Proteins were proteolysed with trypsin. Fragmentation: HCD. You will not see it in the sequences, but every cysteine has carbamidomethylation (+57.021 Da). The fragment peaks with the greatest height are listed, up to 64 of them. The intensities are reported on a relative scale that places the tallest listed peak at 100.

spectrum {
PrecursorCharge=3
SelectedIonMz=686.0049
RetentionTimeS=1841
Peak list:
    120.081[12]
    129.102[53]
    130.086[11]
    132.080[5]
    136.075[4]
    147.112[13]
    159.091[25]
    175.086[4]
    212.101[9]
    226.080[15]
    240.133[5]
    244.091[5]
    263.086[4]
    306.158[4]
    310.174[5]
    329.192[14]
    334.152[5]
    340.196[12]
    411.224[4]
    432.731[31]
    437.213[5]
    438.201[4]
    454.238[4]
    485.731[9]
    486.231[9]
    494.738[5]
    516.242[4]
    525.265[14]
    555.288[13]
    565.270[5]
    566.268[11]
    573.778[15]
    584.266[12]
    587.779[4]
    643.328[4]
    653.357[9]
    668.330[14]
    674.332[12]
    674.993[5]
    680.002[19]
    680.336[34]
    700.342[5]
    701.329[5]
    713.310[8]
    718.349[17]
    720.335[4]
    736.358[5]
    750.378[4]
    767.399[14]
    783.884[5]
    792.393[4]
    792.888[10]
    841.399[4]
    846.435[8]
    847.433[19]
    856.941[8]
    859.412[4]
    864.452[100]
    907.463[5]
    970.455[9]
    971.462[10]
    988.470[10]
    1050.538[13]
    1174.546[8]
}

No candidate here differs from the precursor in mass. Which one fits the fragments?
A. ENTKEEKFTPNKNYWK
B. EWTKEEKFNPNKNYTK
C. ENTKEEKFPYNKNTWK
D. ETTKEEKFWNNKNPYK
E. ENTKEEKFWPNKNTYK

E, i.e. ENTKEEKFWPNKNTYK.

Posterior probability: 99%
Interpreted peaks:
y1 147.112
y2 310.174
y3 411.224
y4 525.265
y5 653.357
y6 767.399
y7 864.452
y7(2+) 432.731
y8 1050.538
y12(2+) 792.393
b2 244.091
b7 859.412
y1-H2O 129.102
y1-NH3 130.086
y6-NH3 750.378
y7-H2O 846.435
y7-NH3 847.433
y12-NH3(2+) 783.884
b2-H2O 226.080
b5-H2O 584.266
b6-H2O 713.310
b7-H2O 841.399
b8-H2O 988.470
b8-H2O(2+) 494.738
b9-H2O 1174.546
b9-H2O(2+) 587.779
parent-H2O(3+) 680.002
parent-NH3(3+) 680.336
PN internal 212.101
FW-CO internal 306.158
FW internal 334.152
PNK internal 340.196
PNKN internal 454.238
PNKNT internal 555.288
PNKNTY internal 718.349
Imm-F 120.081
Imm-Y 136.075
Imm-W 159.091